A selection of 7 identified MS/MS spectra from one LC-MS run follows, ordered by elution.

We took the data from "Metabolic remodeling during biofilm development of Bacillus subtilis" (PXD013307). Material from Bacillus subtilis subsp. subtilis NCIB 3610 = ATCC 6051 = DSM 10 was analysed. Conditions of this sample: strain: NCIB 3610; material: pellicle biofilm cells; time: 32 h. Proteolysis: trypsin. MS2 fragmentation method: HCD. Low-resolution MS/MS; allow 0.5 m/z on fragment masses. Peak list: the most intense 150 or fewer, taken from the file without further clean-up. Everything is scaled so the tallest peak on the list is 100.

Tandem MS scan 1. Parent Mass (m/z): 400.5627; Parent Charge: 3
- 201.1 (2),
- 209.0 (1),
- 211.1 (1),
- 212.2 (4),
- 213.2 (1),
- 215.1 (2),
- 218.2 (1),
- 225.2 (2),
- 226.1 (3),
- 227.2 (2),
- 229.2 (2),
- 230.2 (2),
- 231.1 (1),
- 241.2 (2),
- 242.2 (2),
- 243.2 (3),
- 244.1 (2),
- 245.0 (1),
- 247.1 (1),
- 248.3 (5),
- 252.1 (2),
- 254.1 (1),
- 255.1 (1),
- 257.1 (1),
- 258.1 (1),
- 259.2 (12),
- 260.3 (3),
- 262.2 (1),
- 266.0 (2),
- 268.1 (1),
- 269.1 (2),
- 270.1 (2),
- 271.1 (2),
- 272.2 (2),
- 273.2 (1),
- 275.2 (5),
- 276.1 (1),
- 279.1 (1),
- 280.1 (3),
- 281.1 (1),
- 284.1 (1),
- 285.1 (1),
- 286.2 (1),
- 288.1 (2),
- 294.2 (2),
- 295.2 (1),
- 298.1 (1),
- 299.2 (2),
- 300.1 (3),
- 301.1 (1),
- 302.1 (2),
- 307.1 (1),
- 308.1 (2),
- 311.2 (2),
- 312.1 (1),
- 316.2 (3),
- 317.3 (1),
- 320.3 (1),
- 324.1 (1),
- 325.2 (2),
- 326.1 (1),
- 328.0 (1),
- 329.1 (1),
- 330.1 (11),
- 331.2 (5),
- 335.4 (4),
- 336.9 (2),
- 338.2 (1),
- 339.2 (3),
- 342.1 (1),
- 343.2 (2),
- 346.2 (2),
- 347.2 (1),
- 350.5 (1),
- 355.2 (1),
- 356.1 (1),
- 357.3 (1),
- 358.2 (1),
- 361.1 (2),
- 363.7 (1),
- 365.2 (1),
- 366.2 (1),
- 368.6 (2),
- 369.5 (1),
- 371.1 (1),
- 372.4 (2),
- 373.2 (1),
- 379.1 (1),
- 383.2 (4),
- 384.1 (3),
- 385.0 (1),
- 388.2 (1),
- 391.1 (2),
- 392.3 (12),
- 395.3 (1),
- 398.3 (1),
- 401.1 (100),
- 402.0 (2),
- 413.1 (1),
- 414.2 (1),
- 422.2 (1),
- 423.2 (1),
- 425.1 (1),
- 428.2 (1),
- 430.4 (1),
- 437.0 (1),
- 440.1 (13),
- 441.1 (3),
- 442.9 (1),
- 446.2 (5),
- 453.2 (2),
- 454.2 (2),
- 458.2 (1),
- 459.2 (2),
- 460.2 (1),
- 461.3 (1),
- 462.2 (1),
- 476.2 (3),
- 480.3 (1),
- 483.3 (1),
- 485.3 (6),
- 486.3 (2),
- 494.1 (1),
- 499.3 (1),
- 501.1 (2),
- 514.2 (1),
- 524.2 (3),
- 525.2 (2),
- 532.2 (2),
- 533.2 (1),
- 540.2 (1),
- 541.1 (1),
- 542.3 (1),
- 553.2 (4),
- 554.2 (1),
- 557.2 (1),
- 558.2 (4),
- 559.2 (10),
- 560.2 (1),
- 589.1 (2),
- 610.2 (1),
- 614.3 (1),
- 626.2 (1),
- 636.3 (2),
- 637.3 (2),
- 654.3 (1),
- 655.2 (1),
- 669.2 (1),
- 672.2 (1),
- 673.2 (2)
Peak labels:
275.2 y2 +KK
346.2 y3 +A
459.2 y4 +I
558.2 y5 +V
336.9 y6^2 +N
342.1 b3 +NNL
Top candidate: NNLDANVIAKK - secure
Modified residues: none | Theoretical neutral mass: 1198.6670 Da | Error: -0.6 ppm | Observed mass: 1198.666 Da

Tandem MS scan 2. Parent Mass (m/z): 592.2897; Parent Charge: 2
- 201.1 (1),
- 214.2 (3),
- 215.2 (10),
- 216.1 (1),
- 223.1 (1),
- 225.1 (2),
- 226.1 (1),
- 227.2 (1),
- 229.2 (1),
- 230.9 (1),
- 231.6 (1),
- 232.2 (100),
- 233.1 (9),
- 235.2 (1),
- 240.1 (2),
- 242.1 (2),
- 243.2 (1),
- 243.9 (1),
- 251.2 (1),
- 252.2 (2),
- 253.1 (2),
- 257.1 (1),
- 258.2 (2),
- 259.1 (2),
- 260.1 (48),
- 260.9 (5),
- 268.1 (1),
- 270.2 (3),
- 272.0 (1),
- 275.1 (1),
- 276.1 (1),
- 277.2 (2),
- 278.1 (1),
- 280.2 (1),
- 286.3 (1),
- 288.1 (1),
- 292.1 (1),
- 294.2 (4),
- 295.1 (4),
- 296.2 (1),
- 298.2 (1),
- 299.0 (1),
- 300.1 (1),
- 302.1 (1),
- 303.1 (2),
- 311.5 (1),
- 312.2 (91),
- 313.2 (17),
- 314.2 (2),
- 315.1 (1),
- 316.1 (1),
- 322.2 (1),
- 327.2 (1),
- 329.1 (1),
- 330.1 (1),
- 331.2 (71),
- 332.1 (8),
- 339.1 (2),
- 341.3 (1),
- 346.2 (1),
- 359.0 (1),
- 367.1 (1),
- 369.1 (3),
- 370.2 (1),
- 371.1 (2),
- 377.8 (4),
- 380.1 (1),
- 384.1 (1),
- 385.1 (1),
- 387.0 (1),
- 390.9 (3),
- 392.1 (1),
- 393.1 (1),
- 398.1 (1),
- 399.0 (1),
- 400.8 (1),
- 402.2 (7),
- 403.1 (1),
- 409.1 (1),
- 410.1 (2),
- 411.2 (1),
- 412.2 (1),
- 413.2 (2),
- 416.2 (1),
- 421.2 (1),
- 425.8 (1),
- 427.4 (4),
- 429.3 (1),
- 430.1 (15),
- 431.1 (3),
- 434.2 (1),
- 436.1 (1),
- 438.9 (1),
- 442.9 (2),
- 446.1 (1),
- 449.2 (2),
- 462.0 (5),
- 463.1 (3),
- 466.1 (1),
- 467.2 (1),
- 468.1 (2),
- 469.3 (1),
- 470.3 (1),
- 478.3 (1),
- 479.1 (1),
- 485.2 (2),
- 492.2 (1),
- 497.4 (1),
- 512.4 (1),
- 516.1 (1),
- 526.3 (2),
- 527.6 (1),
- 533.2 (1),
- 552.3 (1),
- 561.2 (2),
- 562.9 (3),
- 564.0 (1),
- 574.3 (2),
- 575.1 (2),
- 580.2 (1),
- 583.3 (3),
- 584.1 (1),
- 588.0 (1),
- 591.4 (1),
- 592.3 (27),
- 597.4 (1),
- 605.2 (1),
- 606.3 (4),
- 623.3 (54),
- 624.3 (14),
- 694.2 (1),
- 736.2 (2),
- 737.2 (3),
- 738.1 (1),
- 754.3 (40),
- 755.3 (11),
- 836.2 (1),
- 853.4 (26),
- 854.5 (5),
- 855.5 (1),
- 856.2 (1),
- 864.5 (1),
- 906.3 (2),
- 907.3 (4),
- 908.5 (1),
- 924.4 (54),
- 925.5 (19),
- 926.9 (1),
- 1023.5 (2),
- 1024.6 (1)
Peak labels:
312.2 y2 +HR
623.3 y5 +PVD
754.3 y6 +M
377.8 y6^2
853.4 y7 +V
924.4 y8 +A
1023.5 y9 +V
260.1 b2 +C[Carbamidomethyl]V
331.2 b3 +A
430.1 b4 +V
294.2 y2-H2O
410.1 y3-NH3
606.3 y5-NH3
736.2 y6-H2O
737.2 y6-NH3
242.1 b2-H2O
232.2 a2
303.1 a3
402.2 a4
583.3 prec-H2O^2
431.1 b4 13C
624.3 y5 13C
738.1 y6-NH3 13C
755.3 y6 13C
925.5 y8 13C
1024.6 y9 13C
Top candidate: C[Carbamidomethyl]VAVMPVDHR - secure
Modified residues: carbamidomethylation on C1 | Theoretical neutral mass: 1182.5638 Da | Error: +0.9 ppm | Observed mass: 1182.565 Da

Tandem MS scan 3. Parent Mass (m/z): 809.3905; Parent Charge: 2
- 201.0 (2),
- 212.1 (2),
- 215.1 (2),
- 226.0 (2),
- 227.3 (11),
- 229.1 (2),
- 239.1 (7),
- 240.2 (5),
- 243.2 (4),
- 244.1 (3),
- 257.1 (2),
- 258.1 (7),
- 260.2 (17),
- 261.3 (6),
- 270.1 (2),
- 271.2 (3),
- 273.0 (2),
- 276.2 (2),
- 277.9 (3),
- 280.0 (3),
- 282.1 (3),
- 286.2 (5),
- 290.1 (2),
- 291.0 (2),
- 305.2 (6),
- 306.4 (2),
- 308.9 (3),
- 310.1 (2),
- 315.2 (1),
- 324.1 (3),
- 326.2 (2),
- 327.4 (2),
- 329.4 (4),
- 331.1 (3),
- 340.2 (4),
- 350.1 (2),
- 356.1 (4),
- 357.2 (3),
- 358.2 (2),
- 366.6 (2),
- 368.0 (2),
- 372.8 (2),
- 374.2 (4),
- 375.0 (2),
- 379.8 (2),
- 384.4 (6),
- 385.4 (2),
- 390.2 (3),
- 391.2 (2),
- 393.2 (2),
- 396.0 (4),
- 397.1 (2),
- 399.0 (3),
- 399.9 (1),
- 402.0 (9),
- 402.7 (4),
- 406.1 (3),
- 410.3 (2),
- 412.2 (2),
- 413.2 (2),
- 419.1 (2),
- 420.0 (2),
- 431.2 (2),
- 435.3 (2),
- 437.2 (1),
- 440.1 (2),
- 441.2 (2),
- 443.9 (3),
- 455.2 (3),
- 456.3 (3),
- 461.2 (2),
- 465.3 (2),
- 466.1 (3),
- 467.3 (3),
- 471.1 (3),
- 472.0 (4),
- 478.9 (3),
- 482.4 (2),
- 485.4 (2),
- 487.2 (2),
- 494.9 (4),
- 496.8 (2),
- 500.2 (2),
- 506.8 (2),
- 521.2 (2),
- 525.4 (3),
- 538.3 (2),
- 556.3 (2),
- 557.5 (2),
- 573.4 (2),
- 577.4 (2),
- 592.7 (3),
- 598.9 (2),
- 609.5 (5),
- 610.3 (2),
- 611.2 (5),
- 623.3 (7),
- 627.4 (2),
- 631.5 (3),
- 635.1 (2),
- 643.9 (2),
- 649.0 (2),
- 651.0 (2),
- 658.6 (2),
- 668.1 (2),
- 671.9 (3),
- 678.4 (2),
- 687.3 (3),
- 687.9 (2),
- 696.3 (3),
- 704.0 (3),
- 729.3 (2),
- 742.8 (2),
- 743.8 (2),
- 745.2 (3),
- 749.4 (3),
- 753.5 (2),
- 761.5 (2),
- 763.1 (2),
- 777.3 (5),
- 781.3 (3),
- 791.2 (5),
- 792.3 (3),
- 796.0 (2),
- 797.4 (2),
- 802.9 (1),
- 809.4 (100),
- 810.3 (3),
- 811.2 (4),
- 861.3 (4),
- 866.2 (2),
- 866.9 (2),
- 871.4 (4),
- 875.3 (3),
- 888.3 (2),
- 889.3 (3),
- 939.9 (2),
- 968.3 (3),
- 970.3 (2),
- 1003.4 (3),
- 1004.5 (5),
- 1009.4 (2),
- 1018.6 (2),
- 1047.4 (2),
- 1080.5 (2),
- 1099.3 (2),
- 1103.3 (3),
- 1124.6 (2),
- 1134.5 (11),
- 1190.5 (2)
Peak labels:
260.2 y2 +LK
538.3 y4 +YD
609.5 y5 +A
861.3 y7 +HD
1047.4 y9 +DA
1134.5 y10 +S
227.3 b2 +IL
356.1 b3 +E
1009.4 b9
1080.5 b10 +A
467.3 b4-NH3
456.3 a4
610.3 y5 13C
Top candidate: ILEQSDAHDAYDLK - secure
Modified residues: none | Theoretical neutral mass: 1616.7682 Da | Error: -1.1 ppm | Observed mass: 1616.766 Da

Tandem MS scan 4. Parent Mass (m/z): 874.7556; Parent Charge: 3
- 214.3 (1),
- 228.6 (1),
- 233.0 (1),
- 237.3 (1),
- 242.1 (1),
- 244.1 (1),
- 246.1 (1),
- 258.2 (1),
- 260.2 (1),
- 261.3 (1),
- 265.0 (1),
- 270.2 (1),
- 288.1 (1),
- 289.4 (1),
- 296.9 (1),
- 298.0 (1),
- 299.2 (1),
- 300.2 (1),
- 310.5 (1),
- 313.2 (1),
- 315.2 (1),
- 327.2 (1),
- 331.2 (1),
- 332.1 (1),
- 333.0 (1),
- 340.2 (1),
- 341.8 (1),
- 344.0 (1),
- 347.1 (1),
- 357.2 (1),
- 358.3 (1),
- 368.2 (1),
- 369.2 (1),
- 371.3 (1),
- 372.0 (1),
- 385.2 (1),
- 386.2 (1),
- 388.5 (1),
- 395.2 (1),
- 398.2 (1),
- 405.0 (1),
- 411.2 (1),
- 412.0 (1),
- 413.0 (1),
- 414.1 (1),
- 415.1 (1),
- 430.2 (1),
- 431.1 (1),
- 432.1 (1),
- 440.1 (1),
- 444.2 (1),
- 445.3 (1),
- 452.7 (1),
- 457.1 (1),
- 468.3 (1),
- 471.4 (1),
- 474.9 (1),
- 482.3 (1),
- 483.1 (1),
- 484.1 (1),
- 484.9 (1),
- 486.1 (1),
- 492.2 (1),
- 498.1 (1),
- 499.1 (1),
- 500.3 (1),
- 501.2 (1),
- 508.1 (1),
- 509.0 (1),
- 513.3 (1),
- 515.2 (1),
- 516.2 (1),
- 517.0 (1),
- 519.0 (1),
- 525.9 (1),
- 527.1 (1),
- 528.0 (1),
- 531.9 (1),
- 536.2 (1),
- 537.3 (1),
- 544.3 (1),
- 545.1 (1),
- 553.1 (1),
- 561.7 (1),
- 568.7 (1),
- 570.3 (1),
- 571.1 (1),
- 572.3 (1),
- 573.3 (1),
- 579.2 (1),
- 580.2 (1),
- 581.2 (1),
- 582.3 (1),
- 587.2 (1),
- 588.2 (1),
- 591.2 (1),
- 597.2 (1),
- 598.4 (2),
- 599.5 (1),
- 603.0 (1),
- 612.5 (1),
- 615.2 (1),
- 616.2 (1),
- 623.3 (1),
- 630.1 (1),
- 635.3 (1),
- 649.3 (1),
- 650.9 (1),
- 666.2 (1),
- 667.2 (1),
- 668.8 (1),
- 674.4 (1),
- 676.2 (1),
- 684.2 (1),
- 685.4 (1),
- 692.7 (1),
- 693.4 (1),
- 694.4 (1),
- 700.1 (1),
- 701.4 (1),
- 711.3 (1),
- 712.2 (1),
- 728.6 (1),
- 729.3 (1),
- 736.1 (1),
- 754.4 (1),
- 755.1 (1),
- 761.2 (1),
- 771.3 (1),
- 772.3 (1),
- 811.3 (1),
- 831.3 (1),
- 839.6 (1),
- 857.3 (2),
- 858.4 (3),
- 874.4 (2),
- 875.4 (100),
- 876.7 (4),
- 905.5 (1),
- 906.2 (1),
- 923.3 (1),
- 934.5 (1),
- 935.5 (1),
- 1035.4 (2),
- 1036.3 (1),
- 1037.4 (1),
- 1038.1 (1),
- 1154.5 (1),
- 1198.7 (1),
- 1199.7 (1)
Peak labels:
288.1 y2 +IR
385.2 y3 +P
513.3 y4 +K
570.3 y5 +G
771.3 y7 +SN
934.5 y8 +Y
1035.4 y9 +T
1198.7 y10 +Y
635.3 y11^2 +A
1154.5 y20^2
666.2 b5
398.2 b6^2 +E
923.3 b7 +Q
368.2 y3-NH3
298.0 b2-NH3
486.1 b4-NH3
649.3 b5-NH3
772.3 y7 13C
935.5 y8 13C
1036.3 y9 13C
1199.7 y10 13C
Top candidate: KWSTYEQIDDSAYTYSNGKPIR - secure
Modified residues: none | Theoretical neutral mass: 2621.2398 Da | Error: +2.0 ppm | Observed mass: 2621.245 Da

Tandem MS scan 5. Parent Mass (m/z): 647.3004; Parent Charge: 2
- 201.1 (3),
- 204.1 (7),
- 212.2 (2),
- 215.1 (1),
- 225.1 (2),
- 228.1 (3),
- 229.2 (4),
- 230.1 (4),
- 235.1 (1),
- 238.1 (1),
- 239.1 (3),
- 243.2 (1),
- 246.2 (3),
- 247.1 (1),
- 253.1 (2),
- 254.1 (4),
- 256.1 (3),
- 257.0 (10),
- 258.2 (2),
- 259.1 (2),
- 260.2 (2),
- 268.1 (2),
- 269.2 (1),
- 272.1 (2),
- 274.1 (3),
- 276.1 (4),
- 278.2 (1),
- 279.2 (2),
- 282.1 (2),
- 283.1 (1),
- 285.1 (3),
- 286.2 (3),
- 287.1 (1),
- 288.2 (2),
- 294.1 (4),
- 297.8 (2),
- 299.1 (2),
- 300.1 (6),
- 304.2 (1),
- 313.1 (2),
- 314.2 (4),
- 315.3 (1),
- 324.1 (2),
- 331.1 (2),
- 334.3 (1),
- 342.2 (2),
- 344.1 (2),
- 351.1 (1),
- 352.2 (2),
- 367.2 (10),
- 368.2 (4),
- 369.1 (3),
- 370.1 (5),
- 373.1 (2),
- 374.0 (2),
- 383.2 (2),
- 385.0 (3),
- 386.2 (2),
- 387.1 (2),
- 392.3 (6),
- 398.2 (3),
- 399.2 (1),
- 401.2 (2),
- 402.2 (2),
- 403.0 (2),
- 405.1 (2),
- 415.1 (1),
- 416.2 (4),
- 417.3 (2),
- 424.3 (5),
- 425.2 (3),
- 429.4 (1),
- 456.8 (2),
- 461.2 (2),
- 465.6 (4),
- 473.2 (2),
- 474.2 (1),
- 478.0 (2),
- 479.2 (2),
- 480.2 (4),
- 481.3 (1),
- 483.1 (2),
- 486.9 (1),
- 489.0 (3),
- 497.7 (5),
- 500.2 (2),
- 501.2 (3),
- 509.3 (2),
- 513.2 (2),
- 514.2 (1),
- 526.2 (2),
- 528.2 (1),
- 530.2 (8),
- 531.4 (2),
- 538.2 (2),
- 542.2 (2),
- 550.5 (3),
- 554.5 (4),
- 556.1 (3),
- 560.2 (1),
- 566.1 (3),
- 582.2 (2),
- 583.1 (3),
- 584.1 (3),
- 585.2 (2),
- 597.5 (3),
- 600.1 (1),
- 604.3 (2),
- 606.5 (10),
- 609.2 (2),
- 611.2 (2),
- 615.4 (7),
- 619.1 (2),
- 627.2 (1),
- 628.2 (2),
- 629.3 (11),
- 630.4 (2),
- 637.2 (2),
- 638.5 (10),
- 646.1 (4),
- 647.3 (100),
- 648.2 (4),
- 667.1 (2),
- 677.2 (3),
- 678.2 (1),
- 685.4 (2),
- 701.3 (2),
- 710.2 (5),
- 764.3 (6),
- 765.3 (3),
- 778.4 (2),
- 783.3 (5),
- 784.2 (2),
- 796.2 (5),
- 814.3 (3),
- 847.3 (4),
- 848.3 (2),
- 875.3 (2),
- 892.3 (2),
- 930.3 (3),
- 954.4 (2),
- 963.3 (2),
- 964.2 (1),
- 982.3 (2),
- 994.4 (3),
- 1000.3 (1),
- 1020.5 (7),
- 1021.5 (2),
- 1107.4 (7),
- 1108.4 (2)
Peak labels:
204.1 y2 +GK
367.2 y3 +Y
677.2 y5 +FY
764.3 y6 +S
892.3 y7 +Q
1020.5 y9 +GA
1107.4 y10 +S
554.5 y10^2
274.1 b2 +WS
331.1 b3 +G
402.2 b4 +A
256.1 b2-H2O
313.1 b3-H2O
530.2 y4 or b5
638.5 prec-H2O^2
678.2 y5 13C
765.3 y6 13C
1021.5 y9 13C
1108.4 y10 13C
Top candidate: WSGAQSFYYGK - secure
Modified residues: none | Theoretical neutral mass: 1292.5826 Da | Error: +2.8 ppm | Observed mass: 1292.586 Da

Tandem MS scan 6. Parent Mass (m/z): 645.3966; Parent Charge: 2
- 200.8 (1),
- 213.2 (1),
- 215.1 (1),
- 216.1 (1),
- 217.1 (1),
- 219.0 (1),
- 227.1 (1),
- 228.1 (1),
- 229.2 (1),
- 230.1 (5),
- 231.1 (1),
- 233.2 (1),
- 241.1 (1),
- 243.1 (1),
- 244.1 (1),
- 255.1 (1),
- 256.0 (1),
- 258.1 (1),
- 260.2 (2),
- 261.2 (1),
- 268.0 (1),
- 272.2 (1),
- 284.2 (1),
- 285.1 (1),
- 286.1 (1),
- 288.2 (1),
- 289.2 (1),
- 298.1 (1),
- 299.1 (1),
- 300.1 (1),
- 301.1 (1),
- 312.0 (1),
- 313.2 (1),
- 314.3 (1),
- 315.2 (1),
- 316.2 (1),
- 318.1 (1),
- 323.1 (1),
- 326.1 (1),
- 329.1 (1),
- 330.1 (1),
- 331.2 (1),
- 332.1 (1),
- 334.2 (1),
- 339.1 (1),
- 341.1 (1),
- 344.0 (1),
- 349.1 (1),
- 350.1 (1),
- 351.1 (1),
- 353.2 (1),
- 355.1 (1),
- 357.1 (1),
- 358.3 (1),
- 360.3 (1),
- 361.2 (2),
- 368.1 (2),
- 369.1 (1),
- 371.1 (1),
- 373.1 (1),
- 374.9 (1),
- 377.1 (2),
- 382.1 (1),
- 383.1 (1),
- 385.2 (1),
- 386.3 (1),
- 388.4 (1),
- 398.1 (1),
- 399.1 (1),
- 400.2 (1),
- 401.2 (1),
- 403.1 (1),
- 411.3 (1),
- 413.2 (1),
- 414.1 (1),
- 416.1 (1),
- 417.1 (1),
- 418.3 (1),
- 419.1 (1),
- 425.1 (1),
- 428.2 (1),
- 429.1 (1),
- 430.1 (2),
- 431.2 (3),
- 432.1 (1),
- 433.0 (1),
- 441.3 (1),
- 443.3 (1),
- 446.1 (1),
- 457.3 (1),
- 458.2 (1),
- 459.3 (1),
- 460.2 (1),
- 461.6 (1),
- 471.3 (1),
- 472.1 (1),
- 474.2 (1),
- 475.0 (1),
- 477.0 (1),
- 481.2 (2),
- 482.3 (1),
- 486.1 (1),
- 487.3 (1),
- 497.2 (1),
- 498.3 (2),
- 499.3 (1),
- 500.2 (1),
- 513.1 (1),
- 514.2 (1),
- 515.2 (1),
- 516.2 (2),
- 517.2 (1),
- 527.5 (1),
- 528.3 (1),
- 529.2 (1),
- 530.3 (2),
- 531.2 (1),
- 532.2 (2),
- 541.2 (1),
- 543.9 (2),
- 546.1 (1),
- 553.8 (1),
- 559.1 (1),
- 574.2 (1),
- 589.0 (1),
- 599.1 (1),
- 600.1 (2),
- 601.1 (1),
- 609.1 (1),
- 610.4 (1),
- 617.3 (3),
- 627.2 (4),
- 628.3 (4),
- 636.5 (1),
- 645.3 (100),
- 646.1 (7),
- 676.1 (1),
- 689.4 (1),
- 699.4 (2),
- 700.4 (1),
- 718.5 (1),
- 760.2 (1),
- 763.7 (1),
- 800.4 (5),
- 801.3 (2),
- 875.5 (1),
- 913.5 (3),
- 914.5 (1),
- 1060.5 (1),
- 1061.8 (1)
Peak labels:
260.2 y2 +LK
373.1 y3 +I
430.1 y4 +G
699.4 y7 +GVL
800.4 y8 +T
913.5 y9 +I
230.1 b3 +SAA
377.1 b4 +F
243.1 y2-NH3
355.1 y3-H2O
349.1 a4
636.5 prec-H2O^2
700.4 y7 13C
801.3 y8 13C
914.5 y9 13C
Top candidate: SAAFITGVLGILK - secure
Modified residues: none | Theoretical neutral mass: 1288.7755 Da | Error: +2.5 ppm | Observed mass: 1288.779 Da

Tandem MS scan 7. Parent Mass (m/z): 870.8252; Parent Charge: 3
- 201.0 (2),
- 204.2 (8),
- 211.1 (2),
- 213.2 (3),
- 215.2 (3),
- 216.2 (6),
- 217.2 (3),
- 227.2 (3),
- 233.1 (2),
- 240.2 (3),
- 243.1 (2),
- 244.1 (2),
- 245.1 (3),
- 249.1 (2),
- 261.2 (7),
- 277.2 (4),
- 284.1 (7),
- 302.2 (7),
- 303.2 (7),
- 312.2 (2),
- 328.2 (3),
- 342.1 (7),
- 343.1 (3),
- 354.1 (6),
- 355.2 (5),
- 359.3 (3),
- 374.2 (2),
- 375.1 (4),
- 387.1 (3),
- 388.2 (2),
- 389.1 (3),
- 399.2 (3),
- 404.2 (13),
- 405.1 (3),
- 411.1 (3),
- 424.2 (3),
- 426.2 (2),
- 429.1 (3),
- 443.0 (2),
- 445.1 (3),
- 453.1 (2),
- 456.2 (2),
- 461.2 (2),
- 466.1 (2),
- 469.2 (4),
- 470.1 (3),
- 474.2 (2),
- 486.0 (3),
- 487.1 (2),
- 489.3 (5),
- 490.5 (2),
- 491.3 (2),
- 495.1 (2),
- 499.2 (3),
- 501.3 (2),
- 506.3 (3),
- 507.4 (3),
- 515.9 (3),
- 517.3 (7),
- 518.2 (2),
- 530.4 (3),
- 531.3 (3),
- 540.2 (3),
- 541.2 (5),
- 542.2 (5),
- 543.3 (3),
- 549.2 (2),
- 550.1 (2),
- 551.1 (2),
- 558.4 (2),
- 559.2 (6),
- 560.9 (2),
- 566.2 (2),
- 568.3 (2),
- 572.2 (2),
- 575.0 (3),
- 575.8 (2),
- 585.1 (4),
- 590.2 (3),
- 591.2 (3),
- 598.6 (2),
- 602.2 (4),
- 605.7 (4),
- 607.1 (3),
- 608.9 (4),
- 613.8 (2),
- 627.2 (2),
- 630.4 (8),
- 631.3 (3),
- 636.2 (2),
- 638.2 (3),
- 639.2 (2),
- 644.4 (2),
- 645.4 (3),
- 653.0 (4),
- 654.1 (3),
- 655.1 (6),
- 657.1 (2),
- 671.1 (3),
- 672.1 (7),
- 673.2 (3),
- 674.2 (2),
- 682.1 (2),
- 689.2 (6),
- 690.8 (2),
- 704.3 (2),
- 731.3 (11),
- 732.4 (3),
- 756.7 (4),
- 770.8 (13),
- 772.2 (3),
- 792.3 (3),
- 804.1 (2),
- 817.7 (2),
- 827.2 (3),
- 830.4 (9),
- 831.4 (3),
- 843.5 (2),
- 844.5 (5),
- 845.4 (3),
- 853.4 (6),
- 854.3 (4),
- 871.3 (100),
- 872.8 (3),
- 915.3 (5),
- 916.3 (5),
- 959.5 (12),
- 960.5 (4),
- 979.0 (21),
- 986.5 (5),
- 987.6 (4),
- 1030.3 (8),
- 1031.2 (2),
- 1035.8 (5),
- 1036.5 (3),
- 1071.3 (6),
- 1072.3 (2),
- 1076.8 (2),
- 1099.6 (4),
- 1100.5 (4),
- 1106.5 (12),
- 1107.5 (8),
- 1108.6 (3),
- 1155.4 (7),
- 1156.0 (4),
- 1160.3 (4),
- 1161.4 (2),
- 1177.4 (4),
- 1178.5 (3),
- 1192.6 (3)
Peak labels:
261.2 y2 +NK
389.1 y3 +K
844.5 y8
986.5 y10 +AA
792.3 y16^2
979.0 y19^2 +PYL
1035.8 y20^2 +N
1071.3 y21^2 +A
1106.5 y22^2 +A
1155.4 y23^2 +P
770.8 y23^3
302.2 b3 +SVD
399.2 b4 +P
541.2 b6 +AA
655.1 b7 +N
284.1 b3-H2O
845.4 y8 13C
987.6 y10 13C
Top candidate: SVDPAANPYLALSVLLAAGLDGIKNK - secure
Modified residues: none | Theoretical neutral mass: 2609.4429 Da | Error: +4.2 ppm | Observed mass: 2609.454 Da